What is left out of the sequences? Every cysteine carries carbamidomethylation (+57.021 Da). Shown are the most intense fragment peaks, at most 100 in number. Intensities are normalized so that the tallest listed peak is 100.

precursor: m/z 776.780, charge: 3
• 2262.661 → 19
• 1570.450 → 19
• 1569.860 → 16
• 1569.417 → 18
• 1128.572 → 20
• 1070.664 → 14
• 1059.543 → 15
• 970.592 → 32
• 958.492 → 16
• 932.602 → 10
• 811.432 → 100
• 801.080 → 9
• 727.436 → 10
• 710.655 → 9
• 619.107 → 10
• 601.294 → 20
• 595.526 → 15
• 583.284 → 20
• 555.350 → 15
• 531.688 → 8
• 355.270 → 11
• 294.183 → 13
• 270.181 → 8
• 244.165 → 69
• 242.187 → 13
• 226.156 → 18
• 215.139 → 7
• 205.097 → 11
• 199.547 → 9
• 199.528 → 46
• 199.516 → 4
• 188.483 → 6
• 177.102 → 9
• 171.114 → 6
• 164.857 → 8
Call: (+42.01)-SRDISPLFTSLVSSIKPTIPK
Match confidence: 0.90
Other candidates: none
Mods: acetylation on the N-terminus; Theoretical neutral mass: 2327.3100 Da; Bonds covered: 7 of 20; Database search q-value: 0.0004; Taxon: Schistosoma mansoni; Observed mass: 2327.318 Da; Order taken from the database: S1-S5, P6-L7, S10-V12, S13-K16, P17-I19, P20-K21
Identified fragments: 244.165 (y2) | 555.350 (y5) | 970.592 (y9) | 601.294 (b5) | 811.432 (b7) | 958.492 (b8) | 1059.543 (b9) | 226.156 (y2-H2O) | 583.284 (b5-H2O) | 1128.572 (b10-H2O) | 215.139 (TI internal) | 242.187 (IK internal)

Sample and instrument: Species: Schistosoma mansoni. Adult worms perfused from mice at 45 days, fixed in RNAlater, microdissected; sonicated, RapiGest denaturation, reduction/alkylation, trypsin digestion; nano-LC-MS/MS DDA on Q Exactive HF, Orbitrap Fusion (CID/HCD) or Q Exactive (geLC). Cleaved with trypsin.